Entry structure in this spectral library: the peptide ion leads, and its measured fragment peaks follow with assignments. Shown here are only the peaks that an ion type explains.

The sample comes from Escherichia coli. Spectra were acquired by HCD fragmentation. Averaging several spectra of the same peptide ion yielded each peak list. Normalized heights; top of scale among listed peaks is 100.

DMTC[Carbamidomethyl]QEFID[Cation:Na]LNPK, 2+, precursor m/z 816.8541
mass=129.102;height=25 y1-H2O
mass=130.087;height=7 y1-NH3
mass=147.113;height=21 y1
mass=219.080;height=21 a2
mass=226.155;height=24 y2-H2O
mass=244.166;height=100 y2
mass=247.075;height=12 b2
mass=341.182;height=8 y3-NH3
mass=358.209;height=9 y3
mass=471.293;height=16 y4
mass=591.279;height=3 y5-NH3
mass=608.300;height=7 y5
mass=693.822;height=8 y11(2+)
mass=721.388;height=3 y6
mass=808.341;height=6 parent-NH3(2+)
mass=868.454;height=7 y7
mass=997.500;height=7 y8
mass=1125.554;height=4 y9
mass=1162.417;height=56 b9
mass=1268.550;height=3 y10-NH3
mass=1275.511;height=10 b10
mass=1285.589;height=8 y10
mass=1361.549;height=17 a11
mass=1372.517;height=5 b11-NH3
mass=1386.640;height=6 y11
mass=1389.545;height=49 b11
P(correct): 99%

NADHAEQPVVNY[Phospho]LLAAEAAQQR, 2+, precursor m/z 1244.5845
mass=136.076;height=61 imm Y
mass=169.133;height=29 int PV-CO
mass=175.119;height=23 y1
mass=197.128;height=28 int PV
mass=214.119;height=16 int VN
mass=286.151;height=9 y2-NH3
mass=296.196;height=9 int PVV
mass=303.177;height=9 y2
mass=410.239;height=14 int PVVN
mass=431.236;height=23 y3
mass=502.272;height=35 y4
mass=509.209;height=11 b5
mass=573.309;height=53 y5
mass=588.275;height=17 b11(2+)
mass=638.252;height=18 b6
mass=702.352;height=53 y6
mass=766.311;height=85 b7
mass=773.390;height=83 y7
mass=844.426;height=100 y8
mass=957.510;height=78 y9
mass=962.432;height=36 b9
mass=1061.498;height=23 b10
mass=1070.597;height=23 y10
mass=1175.541;height=27 b11
P(correct): 99%

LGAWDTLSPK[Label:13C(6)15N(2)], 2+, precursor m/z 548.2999
mass=137.116;height=40 y1-H2O
mass=143.117;height=28 a2
mass=155.126;height=38 y1
mass=159.091;height=100 imm W
mass=171.112;height=88 b2
mass=234.168;height=21 y2-H2O
mass=242.149;height=11 b3
mass=252.179;height=93 y2
mass=339.211;height=50 y3
mass=385.149;height=9 int WDT-H2O
mass=403.160;height=11 int WDT
mass=553.342;height=17 y5
mass=668.368;height=27 y6
P(correct): 99%